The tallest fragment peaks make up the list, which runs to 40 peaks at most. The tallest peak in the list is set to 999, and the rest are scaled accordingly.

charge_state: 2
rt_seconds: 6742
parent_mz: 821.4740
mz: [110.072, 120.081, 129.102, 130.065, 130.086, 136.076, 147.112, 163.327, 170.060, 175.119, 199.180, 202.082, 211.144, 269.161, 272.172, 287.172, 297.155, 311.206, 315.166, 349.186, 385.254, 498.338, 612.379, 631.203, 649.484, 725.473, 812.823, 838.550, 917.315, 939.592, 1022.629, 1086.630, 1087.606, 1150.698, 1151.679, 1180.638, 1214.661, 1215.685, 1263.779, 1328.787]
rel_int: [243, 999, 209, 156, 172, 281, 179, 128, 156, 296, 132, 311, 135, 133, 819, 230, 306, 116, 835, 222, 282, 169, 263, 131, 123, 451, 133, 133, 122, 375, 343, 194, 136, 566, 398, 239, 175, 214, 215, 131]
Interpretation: NSLIQM(ox)TILNLLPR
Match probability: 0.99
Alternative assignments: -
Modifications: oxidation on M6; Elemental formula: C72H128N20O21S; Precursor error: +3.1 ppm; Intensity explained: 55%; Backbone bonds with an ion: 11 of 13; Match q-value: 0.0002; Source protein: Serine/threonine-protein kinase mTOR (MTOR, P42345); Taxon: Homo sapiens; Residues whose order the peaks leave open: N1-S2, I4-Q5
Peak assignments: y1 (175.12), y2 (272.17), y3 (385.25), y4 (498.34), y5 (612.38), y6 (725.47), y7 (838.55), y8 (939.59), y9 (1086.63), b2 (202.08), b3 (315.17), y9-CH4SO (1022.63), y10-CH4SO (1150.70), y11-CH4SO (1263.78), b3-H2O (297.16), a3 (287.17), internal LP (211.14)

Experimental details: Derived from Homo sapiens. Conditions of this sample: strain: VCaP; material: prostate cancer cell line. Digestion was done with trypsin. These are HCD spectra acquired on Q Exactive Plus.